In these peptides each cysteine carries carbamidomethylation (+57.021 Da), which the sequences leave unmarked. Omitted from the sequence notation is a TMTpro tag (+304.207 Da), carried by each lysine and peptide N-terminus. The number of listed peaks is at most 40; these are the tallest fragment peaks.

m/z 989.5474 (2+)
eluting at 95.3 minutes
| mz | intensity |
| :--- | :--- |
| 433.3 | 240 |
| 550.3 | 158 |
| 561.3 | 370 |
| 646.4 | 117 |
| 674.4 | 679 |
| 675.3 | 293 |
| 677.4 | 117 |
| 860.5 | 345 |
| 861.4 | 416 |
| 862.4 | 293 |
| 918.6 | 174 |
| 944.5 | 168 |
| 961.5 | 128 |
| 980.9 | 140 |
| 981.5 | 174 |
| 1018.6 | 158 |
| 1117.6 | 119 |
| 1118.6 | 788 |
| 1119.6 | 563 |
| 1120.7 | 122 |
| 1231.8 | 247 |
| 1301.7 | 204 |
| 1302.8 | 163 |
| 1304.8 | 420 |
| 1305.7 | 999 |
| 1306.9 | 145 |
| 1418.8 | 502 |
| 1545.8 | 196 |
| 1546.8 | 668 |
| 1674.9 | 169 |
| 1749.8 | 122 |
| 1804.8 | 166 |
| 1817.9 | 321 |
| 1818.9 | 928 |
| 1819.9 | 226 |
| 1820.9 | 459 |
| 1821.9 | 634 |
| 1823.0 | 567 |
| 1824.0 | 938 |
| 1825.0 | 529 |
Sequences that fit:
1) QQLWGTVLACAIASR, 98%
PTMs: only the fixed ones
Precursor error: +0.6 ppm
Intensity explained: 40%
Bonds covered: 7 of 14
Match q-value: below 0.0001
Protein match: Alkyl hydroperoxide reductase AhpD (ahpD, A0A291QFF7)
Location: 33-47
Protein's organism: Streptomyces formicae
Residues whose order the peaks leave open: G5-T6, L8-A9, C10-R15
Peaks accounted for: 433.3 = b1 | 561.3 = b2 | 646.4 = a3 | 674.4 = b3 | 675.3 = b3 isotope | 677.4 = y6 | 860.5 = b4 | 861.4 = y8 | 862.4 = y8 isotope | 981.5 = precursor-NH3++ | 1018.6 = b6 | 1117.6 = b7 | 1118.6 = y11 | 1119.6 = y11 isotope | 1301.7 = b9 | 1302.8 = b9 isotope | 1304.8 = y12 | 1545.8 = y14

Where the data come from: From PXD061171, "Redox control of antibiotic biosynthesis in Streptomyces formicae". organism=Streptomyces formicae. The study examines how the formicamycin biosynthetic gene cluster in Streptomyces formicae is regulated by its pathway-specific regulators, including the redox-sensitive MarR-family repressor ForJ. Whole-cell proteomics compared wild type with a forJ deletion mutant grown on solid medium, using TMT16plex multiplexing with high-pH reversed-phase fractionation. Conditions of this sample: material: whole-cell biomass; medium: SFM agar; time: 5 days growth. Proteins were cut into peptides with trypsin. The spectra come from Orbitrap Eclipse, and fragmentation was by CID. Fragments were measured at unit resolution, so match them within 0.5 m/z.